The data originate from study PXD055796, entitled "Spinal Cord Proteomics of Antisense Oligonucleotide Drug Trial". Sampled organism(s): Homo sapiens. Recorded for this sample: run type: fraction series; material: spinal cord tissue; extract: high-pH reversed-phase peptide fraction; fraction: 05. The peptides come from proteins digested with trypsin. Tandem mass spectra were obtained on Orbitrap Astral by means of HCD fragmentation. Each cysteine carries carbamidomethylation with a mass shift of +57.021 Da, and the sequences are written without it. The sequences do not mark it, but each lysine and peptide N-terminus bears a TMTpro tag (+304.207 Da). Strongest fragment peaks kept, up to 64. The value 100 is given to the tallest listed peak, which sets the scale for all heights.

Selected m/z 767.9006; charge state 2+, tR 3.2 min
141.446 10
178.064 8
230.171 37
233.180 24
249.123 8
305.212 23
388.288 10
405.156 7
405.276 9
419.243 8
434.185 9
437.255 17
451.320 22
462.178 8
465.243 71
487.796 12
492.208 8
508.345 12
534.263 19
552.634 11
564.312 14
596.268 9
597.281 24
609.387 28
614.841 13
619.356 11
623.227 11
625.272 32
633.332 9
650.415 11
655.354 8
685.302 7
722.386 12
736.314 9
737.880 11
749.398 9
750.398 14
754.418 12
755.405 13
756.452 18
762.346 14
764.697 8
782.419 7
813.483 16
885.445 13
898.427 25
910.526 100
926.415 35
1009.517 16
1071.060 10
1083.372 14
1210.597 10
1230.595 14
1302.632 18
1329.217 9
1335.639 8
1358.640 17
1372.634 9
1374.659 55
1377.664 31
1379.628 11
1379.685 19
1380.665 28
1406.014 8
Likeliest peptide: CCPGFTGK
Confidence: 99%
Lower-ranked matches: none close
Modifications: only the fixed ones | Error: -4.1 ppm | Cleavages seen: 7 of 7 | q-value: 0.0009 | Protein match: EMILIN-3 (EMILIN3, Q9NT22) | Stretches of unproven order: none
Peak annotations: 451.32: y1 | 508.35: y2 | 609.39: y3 | 756.45: y4 | 813.48: y5 | 910.53: y6 | 465.24: b1 | 625.27: b2 | 926.42: b5 | 437.26: a1 | 597.28: a2 | 898.43: a5 | 462.18: int. CPGF | 305.21: tag ion